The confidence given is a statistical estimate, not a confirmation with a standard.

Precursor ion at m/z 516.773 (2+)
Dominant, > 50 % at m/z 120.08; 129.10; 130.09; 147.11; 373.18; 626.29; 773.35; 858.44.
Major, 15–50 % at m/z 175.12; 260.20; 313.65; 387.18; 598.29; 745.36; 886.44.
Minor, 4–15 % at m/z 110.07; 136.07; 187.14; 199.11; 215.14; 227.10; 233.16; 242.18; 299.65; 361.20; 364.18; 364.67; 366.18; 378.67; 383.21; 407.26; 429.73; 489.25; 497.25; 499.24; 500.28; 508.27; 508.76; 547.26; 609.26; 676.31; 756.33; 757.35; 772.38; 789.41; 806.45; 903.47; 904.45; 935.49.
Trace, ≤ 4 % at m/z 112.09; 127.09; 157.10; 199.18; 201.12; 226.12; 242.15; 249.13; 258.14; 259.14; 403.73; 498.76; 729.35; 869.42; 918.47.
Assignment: PERNEFLK (prob. 99%)
PTMs: none; Molecular formula: C46H73N13O14; Calculated mass: 1031.5400 Da; Backbone bonds with an ion: 7 of 7; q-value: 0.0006; Neutral mass: 1031.531 Da; Peptide ends: one end was not made by the enzyme
Peak assignments: 147.11: y1, 260.20: y2, 407.26: y3, 806.45: y6, 403.73: y6^2, 935.49: y7, 227.10: b2, 383.21: b3, 497.25: b4, 249.13: b4^2, 626.29: b5, 313.65: b5^2, 773.35: b6, 387.18: b6^2, 886.44: b7, 129.10: y1-H2O, 130.09: y1-NH3, 242.18: y2-H2O, 918.47: y7-NH3, 366.18: b3-NH3, 609.26: b5-NH3, 756.33: b6-NH3, 199.11: a2, 598.29: a5, 745.36: a6, 858.44: a7, 508.27: precursor-NH3^2, 547.26: RNEF internal, 112.09: Imm-R-NH3, 120.08: Imm-F

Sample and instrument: Peptides were generated by digestion with trypsin. Acquisition: HCD on Orbitrap Exploris 480.